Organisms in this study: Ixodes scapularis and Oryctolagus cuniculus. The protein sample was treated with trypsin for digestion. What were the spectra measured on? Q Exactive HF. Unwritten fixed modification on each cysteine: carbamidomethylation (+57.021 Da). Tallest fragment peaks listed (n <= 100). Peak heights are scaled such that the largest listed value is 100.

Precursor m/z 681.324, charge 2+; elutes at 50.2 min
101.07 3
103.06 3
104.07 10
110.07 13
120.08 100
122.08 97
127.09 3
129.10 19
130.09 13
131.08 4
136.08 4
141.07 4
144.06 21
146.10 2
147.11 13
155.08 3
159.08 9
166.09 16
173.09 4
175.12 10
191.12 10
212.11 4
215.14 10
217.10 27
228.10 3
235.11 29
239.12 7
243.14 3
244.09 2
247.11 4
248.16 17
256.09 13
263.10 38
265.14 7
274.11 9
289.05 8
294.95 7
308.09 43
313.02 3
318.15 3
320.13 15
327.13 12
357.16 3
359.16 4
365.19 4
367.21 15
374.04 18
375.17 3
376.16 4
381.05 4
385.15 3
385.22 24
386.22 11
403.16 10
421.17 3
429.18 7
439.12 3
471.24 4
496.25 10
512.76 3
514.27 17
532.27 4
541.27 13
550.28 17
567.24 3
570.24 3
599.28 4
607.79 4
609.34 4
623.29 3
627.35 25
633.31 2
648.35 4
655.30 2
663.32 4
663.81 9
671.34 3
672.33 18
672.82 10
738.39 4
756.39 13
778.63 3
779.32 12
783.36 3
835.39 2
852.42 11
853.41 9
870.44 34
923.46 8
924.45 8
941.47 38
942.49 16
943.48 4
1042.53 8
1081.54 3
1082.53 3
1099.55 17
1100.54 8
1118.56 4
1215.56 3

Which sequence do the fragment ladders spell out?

Neutral mass 1360.633 Da (precursor m/z 681.324, 2+).

y series, read from the C-terminus, starting from water plus a proton (19.018):
y1 147.11: +128.09 = K
y2 248.16: +101.05 = T
y3 385.22: +137.06 = H
y4 514.27: +129.05 = E
y5 627.35: +113.08 = L/I
y6 756.39: +129.04 = E
y7 870.44: +114.05 = N
y8 941.47: +71.03 = A
y9 1042.53: +101.06 = T
y10 1099.55: +57.02 = G
What is left from the last y ion to MH+: 262.09 = perhaps D + F, or M + M (order unknown)

b ions: N-terminus first, starting mass one proton (1.007):
b2 263.10: +262.09 = perhaps D + F, or M + M (order unknown)
b3 320.13: +57.03 = G
b4 421.17: +101.04 = T

That gives <262.09>GTANELEHTK; these steps do not settle the rest. Any L could be I.

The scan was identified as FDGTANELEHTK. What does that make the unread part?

Gap 262.09 -> FD (262.095)
The peptide's calculated mass is 1360.626 Da.

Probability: 99%
Labelled peaks:
- y1, 147.11
- y2, 248.16
- y3, 385.22
- y4, 514.27
- y5, 627.35
- y6, 756.39
- y7, 870.44
- y8, 941.47
- y8 2+, 471.24
- y9, 1042.53
- y10, 1099.55
- y10 2+, 550.28
- y11 2+, 607.79
- b2, 263.10
- b3, 320.13
- b4, 421.17
- y1-H2O, 129.10
- y1-NH3, 130.09
- y3-H2O, 367.21
- y4-H2O, 496.25
- y5-H2O, 609.34
- y6-H2O, 738.39
- y7-H2O, 852.42
- y7-NH3, 853.41
- y8-H2O, 923.46
- y8-NH3, 924.45
- y9-H2O 2+, 512.76
- y10-H2O, 1081.54
- y10-H2O 2+, 541.27
- y11-NH3 2+, 599.28
- b4-H2O, 403.16
- a2, 235.11
- prec-NH3 2+, 672.82
- int. GT-CO, 131.08
- int. GT-H2O, 141.07
- int. TA-H2O, 155.08
- int. GT, 159.08
- int. TA, 173.09
- int. EL-CO, 215.14
- int. HT, 239.12
- int. EL, 243.14
- int. NE, 244.09
- int. DGT-H2O, 256.09
- int. DGT, 274.11
- immonium H, 110.07
- immonium F, 120.08
- y10-H2O isotope, 1082.53